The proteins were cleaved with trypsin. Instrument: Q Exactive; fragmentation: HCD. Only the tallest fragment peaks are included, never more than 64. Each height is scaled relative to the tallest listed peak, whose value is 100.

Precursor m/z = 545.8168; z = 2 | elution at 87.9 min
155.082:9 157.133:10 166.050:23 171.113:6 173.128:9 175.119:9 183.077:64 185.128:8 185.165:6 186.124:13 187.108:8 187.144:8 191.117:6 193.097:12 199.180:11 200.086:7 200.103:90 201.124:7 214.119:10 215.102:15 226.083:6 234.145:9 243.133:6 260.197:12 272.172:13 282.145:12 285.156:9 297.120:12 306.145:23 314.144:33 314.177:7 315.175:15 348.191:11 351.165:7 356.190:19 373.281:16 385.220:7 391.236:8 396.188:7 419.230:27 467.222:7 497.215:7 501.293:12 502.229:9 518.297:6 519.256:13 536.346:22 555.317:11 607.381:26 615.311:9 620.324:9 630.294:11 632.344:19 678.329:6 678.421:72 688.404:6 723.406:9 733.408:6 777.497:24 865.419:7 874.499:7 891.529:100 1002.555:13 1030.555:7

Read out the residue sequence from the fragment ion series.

Precursor neutral mass is 1089.619 Da (m/z 545.8168, charge state 2+).

Starting from water plus a proton (19.018), the y series reads from the C-terminus:
y2 260.197: +241.179 = a mass that would fit K + L/I
y3 373.281: +113.084 = L/I
y4 536.346: +163.065 = Y
y5 607.381: +71.035 = A
y6 678.421: +71.040 = A
y8 891.529: +213.108 = a mass that would fit G + R, or N + V
Interval from the last y ion to the full peptide (MH+): 199.10 = a mass that would fit A + Q

The b series goes from the N-terminus, and its starting value is a proton (1.007):
b2 200.103: +199.096 = a mass that would fit A + Q
b3 314.144: +114.041 = N

Across the two ladders, b 314.144 to the complement of y 678.421: 99.07 = V

These singly charged ions give only part of the sequence: [gap 199.096]NVAAYL[gap 241.179]. L is written for L/I.

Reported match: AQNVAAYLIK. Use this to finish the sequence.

199.096: AQ, 199.096 by calculation
241.179: IK, 241.179 by calculation
Its calculated mass is 1089.618 Da, and the precursor gives 1089.619.

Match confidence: high
Annotated peaks:
- 260.20: y2 +IK
- 373.28: y3 +L
- 536.35: y4 +Y
- 607.38: y5 +A
- 678.42: y6 +A
- 891.53: y8 +NV
- 200.10: b2 +AQ
- 314.14: b3 +N
- 874.50: y8-NH3
- 1002.56: y9-NH3
- 183.08: b2-NH3
- 297.12: b3-NH3
- 396.19: b4-NH3
- 467.22: b5-NH3
- 171.11: int VA
- 186.12: int NV-CO
- 214.12: int NV
- 285.16: int NVA
- 306.15: int AAY
- 348.19: int AYL
- 356.19: int NVAA
- 419.23: int AAYL